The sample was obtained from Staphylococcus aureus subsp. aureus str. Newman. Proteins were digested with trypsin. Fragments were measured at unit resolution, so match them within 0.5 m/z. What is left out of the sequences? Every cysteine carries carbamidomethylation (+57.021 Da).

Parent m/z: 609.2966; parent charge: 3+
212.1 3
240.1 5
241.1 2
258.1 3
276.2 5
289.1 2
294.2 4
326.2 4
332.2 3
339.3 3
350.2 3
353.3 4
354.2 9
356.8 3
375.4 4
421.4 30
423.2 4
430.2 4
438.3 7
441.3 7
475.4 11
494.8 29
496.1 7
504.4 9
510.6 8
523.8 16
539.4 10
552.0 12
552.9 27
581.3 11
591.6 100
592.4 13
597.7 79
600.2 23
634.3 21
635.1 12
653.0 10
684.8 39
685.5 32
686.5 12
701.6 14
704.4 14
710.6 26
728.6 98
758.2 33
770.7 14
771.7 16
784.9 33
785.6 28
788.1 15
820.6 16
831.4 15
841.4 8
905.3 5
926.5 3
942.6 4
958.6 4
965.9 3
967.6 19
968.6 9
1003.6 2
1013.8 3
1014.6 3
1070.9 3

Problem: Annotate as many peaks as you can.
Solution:
* 294.2 = y2 +FK
* 504.4 = y4 +PL
* 591.6 = y5 +S
* 820.6 = y7 +ND
* 967.6 = y8 +F
* 552.9 = y9²⁺ +H
* 634.3 = y10²⁺ +Y
* 684.8 = y11²⁺ +T
* 728.6 = y12²⁺ +S
* 784.9 = y13²⁺ +L
* 523.8 = y13³⁺
* 258.1 = b2 +QE
* 710.6 = b12²⁺
* 475.4 = y8-H2O²⁺
* 353.3 = b3-H2O
* 441.3 = b4-NH3
* 704.4 = b6-H2O
* 421.4 = b7-H2O²⁺
* 494.8 = b8-H2O²⁺
* 552.0 = b9-H2O²⁺
* 653.0 = b11-H2O²⁺
* 701.6 = b12-H2O²⁺
* 758.2 = b13-H2O²⁺
* 592.4 = y5 M+1
* 968.6 = y8 M+1

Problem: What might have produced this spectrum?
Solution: QELSTYHFNDSPLFK [confident, 99%]